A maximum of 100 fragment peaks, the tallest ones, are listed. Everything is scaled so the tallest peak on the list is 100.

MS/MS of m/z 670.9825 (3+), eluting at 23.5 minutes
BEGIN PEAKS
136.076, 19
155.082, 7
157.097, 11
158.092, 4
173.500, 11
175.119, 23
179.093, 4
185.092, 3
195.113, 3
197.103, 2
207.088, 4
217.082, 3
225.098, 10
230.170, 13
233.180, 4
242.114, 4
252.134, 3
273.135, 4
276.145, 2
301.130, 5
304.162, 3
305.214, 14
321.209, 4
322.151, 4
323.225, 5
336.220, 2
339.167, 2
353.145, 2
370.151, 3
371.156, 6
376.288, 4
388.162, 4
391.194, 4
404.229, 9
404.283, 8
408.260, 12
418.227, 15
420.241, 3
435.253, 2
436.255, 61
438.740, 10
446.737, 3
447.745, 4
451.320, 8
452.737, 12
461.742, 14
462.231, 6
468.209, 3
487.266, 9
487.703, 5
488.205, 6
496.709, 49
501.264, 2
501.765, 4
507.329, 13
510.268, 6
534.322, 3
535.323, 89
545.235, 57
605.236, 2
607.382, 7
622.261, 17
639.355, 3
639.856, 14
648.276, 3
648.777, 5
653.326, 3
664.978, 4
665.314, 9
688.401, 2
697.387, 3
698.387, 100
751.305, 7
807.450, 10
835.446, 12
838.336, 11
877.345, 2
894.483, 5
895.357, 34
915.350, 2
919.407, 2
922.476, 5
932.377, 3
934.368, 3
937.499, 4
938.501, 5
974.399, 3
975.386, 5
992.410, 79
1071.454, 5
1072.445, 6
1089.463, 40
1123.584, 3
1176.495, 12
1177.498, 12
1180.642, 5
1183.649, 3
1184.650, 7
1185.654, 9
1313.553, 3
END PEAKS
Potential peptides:
1) (+304.21)-MVYHSPPGSEC(+57.02)ASER: 99%
Modifications: a TMTpro tag on the N-terminus and carbamidomethylation on C11
Chemical formula: C78[13C]7H132N22[15N]2O28S2
Precursor mass error: -0.2 ppm
Bonds covered: 14 of 14
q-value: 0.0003
Taxon: Rattus norvegicus
Neutral mass: 2009.926 Da
Residues whose order the peaks leave open: none
Fragment annotation: 698.387 -> b3 | 535.323 -> b2 | 992.410 -> y9 | 436.255 -> b1 | 545.235 -> y10(2+) | 496.709 -> y9(2+) | 1089.463 -> y10 | 895.357 -> y8 | 175.119 -> y1 | 136.076 -> imm(Y) | 622.261 -> y5 | 418.227 -> b4(2+) | 305.214 -> whole tag | 461.742 -> b5(2+) | 507.329 -> a2 | 1177.498 -> y11 isotope | 835.446 -> b4 | 408.260 -> a1 | 452.737 -> b5-H2O(2+) | 1176.495 -> y11 | 157.097 -> internal SP-CO | 838.336 -> y7 | 225.098 -> internal HS | 807.450 -> a4 | 665.314 -> prec-H2O(3+) isotope | 155.082 -> internal PG | 751.305 -> y6 | 510.268 -> b6(2+) | 1072.445 -> y10-NH3 | 462.231 -> y4 | 488.205 -> y9-H2O(2+) isotope | 371.156 -> internal PGSE | 301.130 -> internal YH | 975.386 -> y9-NH3 | 894.483 -> a5 | 922.476 -> b5 | 487.703 -> y9-H2O(2+) | 648.777 -> y12-H2O(2+) isotope | 1071.454 -> y10-H2O | 158.092 -> y1-NH3 | 664.978 -> prec-H2O(3+) | 242.114 -> internal PGS | 322.151 -> internal HSP | 388.162 -> internal YHS | 207.088 -> internal HS-H2O | 273.135 -> internal YH-CO | 391.194 -> y3 | 185.092 -> internal SP | 648.276 -> y12-H2O(2+) | 974.399 -> y9-H2O | 468.209 -> internal PPGSE | 370.151 -> internal YHS-H2O | 1313.553 -> y12 | 304.162 -> y2 | 195.113 -> internal PP | 217.082 -> internal SE | 252.134 -> internal PPG | 501.264 -> b6-H2O(2+) | 605.236 -> y5-NH3 | 877.345 -> y8-H2O | 339.167 -> internal SPPG | 197.103 -> internal HS-CO

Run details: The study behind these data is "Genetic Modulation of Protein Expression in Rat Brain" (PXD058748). Sample from Rattus norvegicus. Experimental condition: material: whole brain. Proteolysis was carried out with trypsin. MS instrument: Orbitrap Fusion | fragmentation: HCD.